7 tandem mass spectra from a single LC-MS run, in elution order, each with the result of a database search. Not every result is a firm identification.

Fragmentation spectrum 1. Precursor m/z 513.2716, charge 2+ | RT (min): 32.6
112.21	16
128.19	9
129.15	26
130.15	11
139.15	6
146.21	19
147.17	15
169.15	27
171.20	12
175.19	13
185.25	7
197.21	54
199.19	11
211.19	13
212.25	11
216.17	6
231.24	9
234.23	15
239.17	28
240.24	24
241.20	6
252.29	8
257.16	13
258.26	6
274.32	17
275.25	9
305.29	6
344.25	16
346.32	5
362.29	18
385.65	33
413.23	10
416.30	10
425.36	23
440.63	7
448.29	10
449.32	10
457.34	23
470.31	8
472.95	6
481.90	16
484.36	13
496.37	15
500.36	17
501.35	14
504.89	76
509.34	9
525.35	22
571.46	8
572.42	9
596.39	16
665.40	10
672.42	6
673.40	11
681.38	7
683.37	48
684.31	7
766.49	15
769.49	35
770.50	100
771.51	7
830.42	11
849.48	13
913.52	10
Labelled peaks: 175.19 -> y1, 274.32 -> y2, 500.36 -> y4, 571.46 -> y5, 672.42 -> y6, 769.49 -> y7, 385.65 -> y7 2+, 449.32 -> y8 2+, 257.16 -> b2, 239.17 -> b2-H2O, 509.34 -> b5-NH3
Possible peptides:
1. QQPTAPEVR [secure]

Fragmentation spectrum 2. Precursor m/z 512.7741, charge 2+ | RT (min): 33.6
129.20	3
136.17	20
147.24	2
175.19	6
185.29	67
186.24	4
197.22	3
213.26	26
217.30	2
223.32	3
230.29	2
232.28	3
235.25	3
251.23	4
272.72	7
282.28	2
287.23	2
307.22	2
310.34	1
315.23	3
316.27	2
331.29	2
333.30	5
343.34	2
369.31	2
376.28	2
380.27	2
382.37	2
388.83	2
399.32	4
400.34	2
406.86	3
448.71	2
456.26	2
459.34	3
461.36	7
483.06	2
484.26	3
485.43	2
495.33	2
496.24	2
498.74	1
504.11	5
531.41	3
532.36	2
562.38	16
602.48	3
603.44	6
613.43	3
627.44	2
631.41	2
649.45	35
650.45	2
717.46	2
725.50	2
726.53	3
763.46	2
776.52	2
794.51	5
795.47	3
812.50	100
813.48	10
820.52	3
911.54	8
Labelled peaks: 175.19 -> y1, 232.28 -> y2, 333.30 -> y3, 461.36 -> y4, 562.38 -> y5, 649.45 -> y6, 812.50 -> y7, 406.86 -> y7 2+, 911.54 -> y8, 213.26 -> b2, 315.23 -> y3-H2O, 794.51 -> y7-H2O, 776.52 -> b7-NH3, 185.29 -> a2, 136.17 -> imm Y, 650.45 -> y6 iso1, 813.48 -> y7 iso1
Possible peptides:
1. LVYSTQTGR [secure]

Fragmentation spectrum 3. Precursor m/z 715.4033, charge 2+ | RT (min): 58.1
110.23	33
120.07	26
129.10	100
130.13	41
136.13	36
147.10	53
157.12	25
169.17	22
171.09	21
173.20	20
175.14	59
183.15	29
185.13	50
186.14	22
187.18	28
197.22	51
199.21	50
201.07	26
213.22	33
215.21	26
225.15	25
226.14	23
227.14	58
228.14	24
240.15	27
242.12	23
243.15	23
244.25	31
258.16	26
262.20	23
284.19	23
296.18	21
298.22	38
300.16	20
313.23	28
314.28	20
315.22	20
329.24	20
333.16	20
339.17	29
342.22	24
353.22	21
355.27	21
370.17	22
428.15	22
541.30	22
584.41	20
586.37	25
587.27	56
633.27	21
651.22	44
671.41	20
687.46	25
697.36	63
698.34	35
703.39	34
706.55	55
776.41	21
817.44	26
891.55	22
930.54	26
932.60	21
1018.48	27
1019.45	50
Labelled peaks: 175.14 -> y1, 703.39 -> y7, 891.55 -> y9, 1019.45 -> y11, 227.14 -> b2, 298.22 -> b3, 157.12 -> y1-H2O, 342.22 -> y3-NH3, 199.21 -> a2, 706.55 -> precursor-H2O 2+
Possible peptides:
1. LIAIGASTGGTEAIR [favoured]
2. EAIRAKVTDIEGK [outside chance]

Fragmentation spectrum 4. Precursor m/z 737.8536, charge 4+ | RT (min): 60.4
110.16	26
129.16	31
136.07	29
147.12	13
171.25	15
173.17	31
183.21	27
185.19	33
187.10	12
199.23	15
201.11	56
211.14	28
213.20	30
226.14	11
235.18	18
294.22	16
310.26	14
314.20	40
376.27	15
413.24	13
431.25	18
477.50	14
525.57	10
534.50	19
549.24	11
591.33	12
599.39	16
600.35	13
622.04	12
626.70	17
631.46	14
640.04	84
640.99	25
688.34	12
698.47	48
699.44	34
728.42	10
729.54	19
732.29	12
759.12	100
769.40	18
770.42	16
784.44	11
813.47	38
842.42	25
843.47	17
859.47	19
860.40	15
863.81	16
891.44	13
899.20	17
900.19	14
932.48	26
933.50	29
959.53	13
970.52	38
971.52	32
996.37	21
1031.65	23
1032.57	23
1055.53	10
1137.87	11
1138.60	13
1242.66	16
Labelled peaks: 147.12 -> y1, 376.27 -> y4, 959.53 -> y9, 640.04 -> y11 2+, 863.81 -> y15 2+, 899.20 -> y16 2+, 996.37 -> y18 2+, 1031.65 -> y19 2+, 1137.87 -> y21 2+, 759.12 -> y21 3+, 813.47 -> y22 3+, 201.11 -> b2, 314.20 -> b3, 413.24 -> b4, 129.16 -> y1-H2O, 769.40 -> b15-H2O 2+, 173.17 -> a2, 859.47 -> a8, 110.16 -> imm H, 136.07 -> imm Y
Possible peptides:
1. AEIVVYPDAGHAFNADYRPGYHEASAK [secure]

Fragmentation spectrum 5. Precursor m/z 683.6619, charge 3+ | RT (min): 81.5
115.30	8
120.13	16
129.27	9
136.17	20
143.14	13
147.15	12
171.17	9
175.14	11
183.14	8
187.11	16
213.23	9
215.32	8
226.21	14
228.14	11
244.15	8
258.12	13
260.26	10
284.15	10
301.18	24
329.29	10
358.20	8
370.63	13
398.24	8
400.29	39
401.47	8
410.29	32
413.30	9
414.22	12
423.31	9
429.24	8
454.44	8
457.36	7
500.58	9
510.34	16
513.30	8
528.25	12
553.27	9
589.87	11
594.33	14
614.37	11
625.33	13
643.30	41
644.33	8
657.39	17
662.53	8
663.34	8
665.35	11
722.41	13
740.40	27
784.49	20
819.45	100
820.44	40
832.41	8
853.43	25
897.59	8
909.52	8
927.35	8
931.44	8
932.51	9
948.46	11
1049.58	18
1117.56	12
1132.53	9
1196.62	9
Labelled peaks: 147.15 -> y1, 260.26 -> y2, 423.31 -> y3, 510.34 -> y4, 657.39 -> y5, 329.29 -> y5 2+, 820.44 -> y6, 948.46 -> y7, 1049.58 -> y8, 1196.62 -> y9, 301.18 -> b2, 414.22 -> b3, 528.25 -> b4, 643.30 -> b5, 740.40 -> b6, 370.63 -> b6 2+, 853.43 -> b7, 931.44 -> y7-NH3, 589.87 -> y9-H2O 2+, 625.33 -> b5-H2O, 722.41 -> b6-H2O, 120.13 -> imm F, 136.17 -> imm Y, 644.33 -> b5 iso1
Possible peptides:
1. YHLNDPIM[+15.9949]TQYFSYLK [secure]

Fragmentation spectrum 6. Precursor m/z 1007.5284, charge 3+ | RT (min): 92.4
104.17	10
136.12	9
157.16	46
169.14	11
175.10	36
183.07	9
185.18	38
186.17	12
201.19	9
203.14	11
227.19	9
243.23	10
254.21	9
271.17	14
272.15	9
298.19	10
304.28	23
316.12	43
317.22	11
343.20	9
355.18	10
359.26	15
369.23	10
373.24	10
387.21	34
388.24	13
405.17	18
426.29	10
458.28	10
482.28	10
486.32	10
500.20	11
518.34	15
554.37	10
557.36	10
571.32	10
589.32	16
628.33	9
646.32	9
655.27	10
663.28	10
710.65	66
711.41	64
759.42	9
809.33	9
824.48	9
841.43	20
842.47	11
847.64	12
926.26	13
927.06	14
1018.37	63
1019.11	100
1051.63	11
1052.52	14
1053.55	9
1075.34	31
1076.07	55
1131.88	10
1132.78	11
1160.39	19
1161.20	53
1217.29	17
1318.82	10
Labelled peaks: 175.10 -> y1, 304.28 -> y2, 841.43 -> y7, 1051.63 -> y9, 710.65 -> y12 2+, 926.26 -> y17 2+, 1018.37 -> y19 2+, 1075.34 -> y20 2+, 1131.88 -> y21 2+, 1160.39 -> y22 2+, 185.18 -> b2, 316.12 -> b3, 387.21 -> b4, 589.32 -> b6, 759.42 -> b8, 298.19 -> b3-H2O, 369.23 -> b4-H2O, 571.32 -> b6-H2O, 927.06 -> b19-H2O 2+, 359.26 -> a4, 157.16 -> a2 or y1-H2O, 104.17 -> imm M, 842.47 -> y7 iso1
Possible peptides:
1. AIMASDLGLNPSSAGTDIRVPLPPLTEER [secure]

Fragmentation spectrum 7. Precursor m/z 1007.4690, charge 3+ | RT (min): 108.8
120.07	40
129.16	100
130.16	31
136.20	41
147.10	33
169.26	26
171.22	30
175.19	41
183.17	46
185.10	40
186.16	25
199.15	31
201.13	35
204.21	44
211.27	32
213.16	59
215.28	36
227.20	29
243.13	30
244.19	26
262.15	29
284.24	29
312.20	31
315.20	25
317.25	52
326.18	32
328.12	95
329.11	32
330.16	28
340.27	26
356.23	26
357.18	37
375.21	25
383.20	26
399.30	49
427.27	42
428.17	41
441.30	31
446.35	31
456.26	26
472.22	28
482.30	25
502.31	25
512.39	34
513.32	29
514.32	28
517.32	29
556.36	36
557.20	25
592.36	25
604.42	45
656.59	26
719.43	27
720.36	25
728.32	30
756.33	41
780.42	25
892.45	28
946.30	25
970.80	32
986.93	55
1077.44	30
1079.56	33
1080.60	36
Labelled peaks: 147.10 -> y1, 204.21 -> y2, 317.25 -> y3, 446.35 -> y4, 517.32 -> y5, 604.42 -> y6, 719.43 -> y7, 1079.56 -> y10, 211.27 -> b2, 326.18 -> b3, 441.30 -> b4, 656.59 -> b12 2+, 129.16 -> y1-H2O, 780.42 -> b7-H2O, 183.17 -> a2
Possible peptides:
1. LPDDVEEAIEAEMEKEITC[+57.0215]VDSAELGK [uncertain]
2. LPDDVEEAIEAEMEKELTC[+57.0215]VDSAELGK [outside chance]

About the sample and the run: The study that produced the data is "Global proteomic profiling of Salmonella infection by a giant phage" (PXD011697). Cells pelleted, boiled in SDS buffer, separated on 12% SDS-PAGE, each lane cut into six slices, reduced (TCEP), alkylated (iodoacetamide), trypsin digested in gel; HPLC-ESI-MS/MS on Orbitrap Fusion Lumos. Experimental condition: organism: Salmonella enterica serovar Typhimurium; material: cells; medium: M9CA medium with glucose. Digestion: trypsin. The peptides were measured on Orbitrap Fusion Lumos. MS2 resolution: low (0.5 m/z tolerance).